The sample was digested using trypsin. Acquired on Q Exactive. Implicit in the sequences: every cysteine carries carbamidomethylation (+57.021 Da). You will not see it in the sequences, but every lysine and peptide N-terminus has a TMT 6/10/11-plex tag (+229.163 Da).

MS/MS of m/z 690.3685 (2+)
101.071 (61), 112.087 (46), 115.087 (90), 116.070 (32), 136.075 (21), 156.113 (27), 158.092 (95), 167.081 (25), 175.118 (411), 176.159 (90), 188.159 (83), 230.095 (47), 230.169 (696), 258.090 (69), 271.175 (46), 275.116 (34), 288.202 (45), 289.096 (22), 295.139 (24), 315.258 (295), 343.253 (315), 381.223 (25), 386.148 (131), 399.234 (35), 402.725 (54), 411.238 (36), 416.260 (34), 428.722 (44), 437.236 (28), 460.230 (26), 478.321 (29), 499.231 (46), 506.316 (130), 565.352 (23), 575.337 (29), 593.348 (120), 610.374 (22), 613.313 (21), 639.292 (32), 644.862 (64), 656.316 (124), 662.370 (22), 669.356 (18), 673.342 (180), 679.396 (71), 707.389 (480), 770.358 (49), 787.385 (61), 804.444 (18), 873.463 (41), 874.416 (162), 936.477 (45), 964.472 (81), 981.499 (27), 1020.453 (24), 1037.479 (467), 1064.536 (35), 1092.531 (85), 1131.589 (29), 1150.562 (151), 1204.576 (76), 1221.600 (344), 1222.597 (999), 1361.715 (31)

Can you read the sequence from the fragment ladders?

A precursor at m/z 690.3685 with charge 2+ means a neutral mass of 1378.722 Da.

y ions read from the C-terminal end; the starting point is water plus a proton (19.018):
y1 175.118: +156.100 = R
y2 288.202: +113.084 = L/I
y3 416.260: +128.058 = Q
y5 673.342: +257.082 = a gap consistent with C(+57.02) + P, or E + Q
y6 787.385: +114.043 = N
y7 874.416: +87.031 = S
y8 1037.479: +163.063 = Y
Gap from the last y ion to MH+: 342.25 = L/I with the terminal +229.16

The b ladder begins at 1.007 (a proton) and is read from the N-terminus:
b1 343.253: +342.246 = L/I with the terminal +229.16
b2 506.316: +163.063 = Y
b3 593.348: +87.032 = S
b4 707.389: +114.041 = N
b5 804.444: +97.055 = P
b6 964.472: +160.028 = C(+57.02)
b7 1092.531: +128.059 = Q
From the last b ion to the whole peptide (MH+, less water): 269.19 = a gap consistent with L/I + R

For the matched peptide, IYSNPCQLR, the calculated mass is 1378.723 Da. The mass differences alone cannot distinguish L from I.

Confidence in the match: 0.99
Fragment matches: 101.071 [imm. Q], 112.087 [imm. R-NH3], 136.075 [imm. Y], 158.092 [y1-NH3], 175.118 [y1], 230.095 [int PC-CO], 230.169 [whole tag], 258.090 [int PC], 271.175 [y2-NH3], 288.202 [y2], 289.096 [int CQ], 315.258 [a1], 343.253 [b1], 386.148 [int PCQ], 399.234 [y3-NH3], 416.260 [y3], 478.321 [a2], 499.231 [int PCQL], 506.316 [b2], 565.352 [a3], 575.337 [b3-H2O], 593.348 [b3], 656.316 [y5-NH3], 673.342 [y5], 679.396 [a4], 707.389 [b4], 770.358 [y6-NH3], 787.385 [y6], 804.444 [b5], 874.416 [y7], 936.477 [a6], 964.472 [b6], 1020.453 [y8-NH3], 1037.479 [y8], 1064.536 [a7], 1092.531 [b7]